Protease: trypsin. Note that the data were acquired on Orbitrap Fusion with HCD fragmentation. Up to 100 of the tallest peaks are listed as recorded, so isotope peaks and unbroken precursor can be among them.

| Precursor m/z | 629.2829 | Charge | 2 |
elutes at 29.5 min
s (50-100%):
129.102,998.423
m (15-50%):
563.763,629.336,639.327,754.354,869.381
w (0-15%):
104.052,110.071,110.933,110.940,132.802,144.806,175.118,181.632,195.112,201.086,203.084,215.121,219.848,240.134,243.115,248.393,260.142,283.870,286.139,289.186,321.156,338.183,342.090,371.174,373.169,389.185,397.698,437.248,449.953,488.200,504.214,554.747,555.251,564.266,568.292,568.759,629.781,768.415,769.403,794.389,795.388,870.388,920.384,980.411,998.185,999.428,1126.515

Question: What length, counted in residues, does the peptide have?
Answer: It has 10 residues.

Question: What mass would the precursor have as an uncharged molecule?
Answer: Applying (m/z − 1.00728) × 2 yields 1256.551 Da.

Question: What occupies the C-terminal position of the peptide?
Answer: That is arginine (R).

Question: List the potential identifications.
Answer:
1) MKEDDAMVYR	confident

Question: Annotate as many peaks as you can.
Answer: immonium M = 104.052 | y1 = 175.118 | int. AM = 203.084 | b2-NH3 = 243.115 | b2 = 260.142 | y2-NH3 = 321.156 | y2 = 338.183 | b3-H2O = 371.174 | int. KED = 373.169 | b3 = 389.185 | y3 = 437.248 | int. KEDD = 488.200 | b4 = 504.214 | y9-NH3++ = 555.251 | y9++ = 563.763 | y9++ isotope = 564.266 | y4 = 568.292 | y5 = 639.327 | y6 = 754.354 | y7 = 869.381 | y7 isotope = 870.388 | b8 = 920.384 | y8-H2O = 980.411 | y8 = 998.423 | y8 isotope = 999.428 | y9 = 1126.515